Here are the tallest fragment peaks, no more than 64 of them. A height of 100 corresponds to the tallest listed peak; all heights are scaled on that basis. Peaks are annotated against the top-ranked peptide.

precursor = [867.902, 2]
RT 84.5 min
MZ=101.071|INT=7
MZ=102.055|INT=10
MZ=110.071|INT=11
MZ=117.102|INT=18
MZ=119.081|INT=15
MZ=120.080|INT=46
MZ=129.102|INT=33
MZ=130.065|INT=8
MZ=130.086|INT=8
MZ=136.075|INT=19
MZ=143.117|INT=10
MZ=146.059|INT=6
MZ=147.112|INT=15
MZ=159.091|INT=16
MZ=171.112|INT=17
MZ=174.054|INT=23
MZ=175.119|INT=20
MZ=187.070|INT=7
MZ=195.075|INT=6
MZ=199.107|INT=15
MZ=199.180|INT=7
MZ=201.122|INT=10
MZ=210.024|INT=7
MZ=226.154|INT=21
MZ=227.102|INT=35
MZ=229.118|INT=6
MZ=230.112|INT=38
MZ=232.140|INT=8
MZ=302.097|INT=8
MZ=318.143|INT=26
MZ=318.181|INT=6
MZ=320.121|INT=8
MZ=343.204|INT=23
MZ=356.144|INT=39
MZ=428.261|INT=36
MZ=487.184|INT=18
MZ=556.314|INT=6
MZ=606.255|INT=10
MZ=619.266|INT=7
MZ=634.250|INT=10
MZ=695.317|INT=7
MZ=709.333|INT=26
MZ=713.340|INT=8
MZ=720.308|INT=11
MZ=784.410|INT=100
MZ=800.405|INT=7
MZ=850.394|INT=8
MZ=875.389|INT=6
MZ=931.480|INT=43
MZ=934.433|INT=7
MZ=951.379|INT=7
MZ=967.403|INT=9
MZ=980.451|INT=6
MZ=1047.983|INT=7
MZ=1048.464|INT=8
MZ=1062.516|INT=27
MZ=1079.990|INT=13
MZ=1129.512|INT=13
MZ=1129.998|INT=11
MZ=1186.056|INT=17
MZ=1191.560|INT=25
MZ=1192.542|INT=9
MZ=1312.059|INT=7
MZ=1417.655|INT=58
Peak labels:
- 784.410: y7
- 1417.655: y12
- 120.080: Imm-F
- 931.480: y8
- 356.144: int. PEE
- 428.261: y4
- 227.102: int. PE
- 1062.516: y9
- 709.333: y12^2+
- 318.143: b2
- 1191.560: y10
- 175.119: y1
- 487.184: int. PEEM
- 159.091: Imm-W
- 199.107: int. PE-28
- 634.250: int. PEEMF
- 102.055: Imm-E
- 232.140: y2
- 951.379: b7
- 101.071: Imm-Q
- 556.314: y5
Top candidate: VW(diox)PEEMFPMQPVGR
P(correct): 90%
Backbone bonds with an ion: 9 of 13 | Neutral mass: 1733.789 Da | Residues whose order the peaks leave open: V1-W2, P3-E4, P8-M9, P11-V12

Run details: The sample originates from Marchantia polymorpha. Sample details: run type: fraction series; material: thallus with rhizoids; pooled conditions: Tak-1, Tak-2, Mpfer-1, Mpmri-1; extract: strong cation exchange fractionation; fraction: SCX fraction 8. The protein sample was treated with trypsin for digestion. The spectra come from Q Exactive Plus, and fragmentation was by HCD.